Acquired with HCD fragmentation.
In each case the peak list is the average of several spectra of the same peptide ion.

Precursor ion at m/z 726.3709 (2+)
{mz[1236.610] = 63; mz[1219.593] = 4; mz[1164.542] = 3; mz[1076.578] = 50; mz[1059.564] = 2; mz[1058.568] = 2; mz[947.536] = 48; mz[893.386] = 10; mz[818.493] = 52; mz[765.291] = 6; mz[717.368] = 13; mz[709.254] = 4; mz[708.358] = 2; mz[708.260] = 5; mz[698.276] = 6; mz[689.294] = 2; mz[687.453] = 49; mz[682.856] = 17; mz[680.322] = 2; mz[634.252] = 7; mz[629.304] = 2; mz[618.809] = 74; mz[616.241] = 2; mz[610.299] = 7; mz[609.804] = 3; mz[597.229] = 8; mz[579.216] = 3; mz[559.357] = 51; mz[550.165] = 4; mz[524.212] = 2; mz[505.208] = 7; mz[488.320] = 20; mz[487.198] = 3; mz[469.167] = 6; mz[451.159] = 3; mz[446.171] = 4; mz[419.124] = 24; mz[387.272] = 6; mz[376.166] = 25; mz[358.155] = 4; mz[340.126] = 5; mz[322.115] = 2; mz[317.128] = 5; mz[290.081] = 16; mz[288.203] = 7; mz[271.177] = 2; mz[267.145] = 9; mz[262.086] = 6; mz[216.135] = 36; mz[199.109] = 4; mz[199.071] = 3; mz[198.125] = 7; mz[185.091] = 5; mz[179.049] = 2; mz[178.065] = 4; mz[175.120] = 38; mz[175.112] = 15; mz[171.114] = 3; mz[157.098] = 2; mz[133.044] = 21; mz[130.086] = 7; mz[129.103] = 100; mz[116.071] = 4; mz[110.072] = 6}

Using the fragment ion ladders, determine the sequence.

A precursor at m/z 726.3709 with charge 2+ means a neutral mass of 1450.727 Da.

y series, read from the C-terminus, starting from water plus a proton (19.018):
y1 175.120: +156.102 = R
y2 288.203: +113.083 = L/I
y3 387.272: +99.069 = V
y4 488.320: +101.048 = T
y5 559.357: +71.037 = A
y6 687.453: +128.096 = K
y7 818.493: +131.040 = M
y8 947.536: +129.043 = E
y9 1076.578: +129.042 = E
y ion 1236.610: +160.032 = a gap that could be C + G
Gap between the last y ion and the whole peptide (MH+): 215.12 = a gap that could be K + S

The b series goes from the N-terminus, and its starting value is a proton (1.007):
b2 216.135: +215.128 = a gap that could be K + S
b ion 376.166: +160.031 = a gap that could be C + G
b ion 505.208: +129.042 = E
b ion 634.252: +129.044 = E
b ion 765.291: +131.039 = M
b ion 893.386: +128.095 = K
b ion 1164.542: +271.156 = an unassigned stretch
Beyond the last b ion, up to the whole peptide (MH+, less water): 269.18 = a gap that could be L/I + R

These singly charged ions give only part of the sequence: [215.128][160.031]EEMKATVLR. Each L may be isoleucine.

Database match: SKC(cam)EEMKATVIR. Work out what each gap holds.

The gap of 215.128 is SK, calculated 215.127.
The gap of 160.031 is C(cam), calculated 160.031.
Calculated mass 1450.727 Da; observed 1450.727 Da.

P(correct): 99%
Fragment matches: [(133.04, "imm. C(cam)"), (175.12, "y1"), (198.13, "b2-H2O"), (199.11, "b2-NH3"), (216.14, "b2"), (262.09, "C(cam)E-CO internal"), (271.18, "y2-NH3"), (288.20, "y2"), (290.08, "C(cam)E internal"), (358.16, "b3-H2O"), (376.17, "b3"), (387.27, "y3"), (419.12, "C(cam)EE internal"), (487.20, "b4-H2O"), (488.32, "y4"), (505.21, "b4"), (550.17, "C(cam)EEM internal"), (559.36, "y5"), (609.80, "y10-H2O 2+"), (610.30, "y10-NH3 2+"), (616.24, "b5-H2O"), (618.81, "y10 2+"), (634.25, "b5"), (682.86, "y11 2+"), (687.45, "y6"), (717.37, "precursor-H2O 2+"), (765.29, "b6"), (818.49, "y7"), (893.39, "b7"), (947.54, "y8"), (1058.57, "y9-H2O"), (1059.56, "y9-H2O M+1"), (1076.58, "y9"), (1164.54, "b10"), (1219.59, "y10-NH3"), (1236.61, "y10")]